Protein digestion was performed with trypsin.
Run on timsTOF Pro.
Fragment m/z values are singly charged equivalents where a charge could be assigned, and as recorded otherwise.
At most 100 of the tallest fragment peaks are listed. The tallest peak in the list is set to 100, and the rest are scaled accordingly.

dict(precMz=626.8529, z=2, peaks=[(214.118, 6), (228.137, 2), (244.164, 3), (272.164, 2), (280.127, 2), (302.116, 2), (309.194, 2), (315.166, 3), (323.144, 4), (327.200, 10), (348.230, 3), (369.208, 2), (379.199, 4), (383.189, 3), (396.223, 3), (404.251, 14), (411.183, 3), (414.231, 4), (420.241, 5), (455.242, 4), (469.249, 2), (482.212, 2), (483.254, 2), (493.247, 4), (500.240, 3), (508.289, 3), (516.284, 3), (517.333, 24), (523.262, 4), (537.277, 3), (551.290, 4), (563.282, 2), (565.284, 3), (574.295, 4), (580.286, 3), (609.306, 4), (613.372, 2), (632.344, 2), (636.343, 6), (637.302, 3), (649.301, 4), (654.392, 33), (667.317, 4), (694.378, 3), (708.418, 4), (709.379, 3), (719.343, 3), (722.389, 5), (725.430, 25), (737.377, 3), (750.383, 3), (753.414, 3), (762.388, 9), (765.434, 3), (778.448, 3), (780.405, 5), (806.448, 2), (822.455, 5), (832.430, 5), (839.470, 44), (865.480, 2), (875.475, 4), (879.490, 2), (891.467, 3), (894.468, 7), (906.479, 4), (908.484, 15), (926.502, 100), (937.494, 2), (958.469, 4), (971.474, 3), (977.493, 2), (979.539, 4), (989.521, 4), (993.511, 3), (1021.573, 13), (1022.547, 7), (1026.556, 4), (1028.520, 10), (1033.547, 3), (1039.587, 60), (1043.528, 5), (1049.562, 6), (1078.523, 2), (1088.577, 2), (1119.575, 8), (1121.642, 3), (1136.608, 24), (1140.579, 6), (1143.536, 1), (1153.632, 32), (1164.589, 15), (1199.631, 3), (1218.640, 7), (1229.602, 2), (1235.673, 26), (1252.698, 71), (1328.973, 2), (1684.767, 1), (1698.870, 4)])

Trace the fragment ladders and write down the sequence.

The precursor sits at m/z 626.8529 with charge 2+, so the neutral mass is 1251.691 Da.

y ions in order from the C-terminus, measured from water plus a proton (19.018):
y 404.251: +385.233 = a stretch that the mass alone does not identify
y 517.333: +113.082 = L/I
y 654.392: +137.059 = H
y 725.430: +71.038 = A
y 839.470: +114.040 = N
y 926.502: +87.032 = S
y 1039.587: +113.085 = L/I
y 1153.632: +114.045 = N
Between the last y ion and the whole peptide (MH+): 99.07 = V

b ladder from the N-terminus, baseline proton = 1.007:
b2 214.118: +213.111 = a gap (could be G + R, or N + V, in either order)
b3 327.200: +113.082 = L/I
b4 414.231: +87.031 = S
b 906.479: +492.248 = a stretch that the mass alone does not identify
b 993.511: +87.032 = S
Last b ion to MH+ minus water: 241.18 = a gap (could be K + L/I, in either order)

Between the cleavages of b 906.479 and y 404.251, by the precursor mass: 57.02 = G

Putting the steps together: VNLSNAHLGS{241.18}. This is not a full sequence. Each L may be isoleucine.

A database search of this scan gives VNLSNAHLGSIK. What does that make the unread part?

241.18 Da is IK, whose residues add up to 241.179.
Total: 1251.694 Da calculated, 1251.691 Da from the precursor.

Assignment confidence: near certain, 99%
Ion assignments:
ion	m/z
y9	926.502
precursor	1252.698
y10	1039.587
y8	839.470
y6	654.392
y11	1153.632
y7	725.430
y5	517.333
y11-NH3	1136.608
y4	404.251
y10-H2O	1021.573
b3	327.200
b2	214.118
y8^2	420.241
b8-NH3	832.430
b9	906.479
b4	414.231
int. NAH	323.144
y9-NH3^2	455.242
int. NLS	315.166
b7-NH3	719.343
b10	993.511
b4-H2O	396.223
b11-H2O	1088.577
b3-H2O	309.194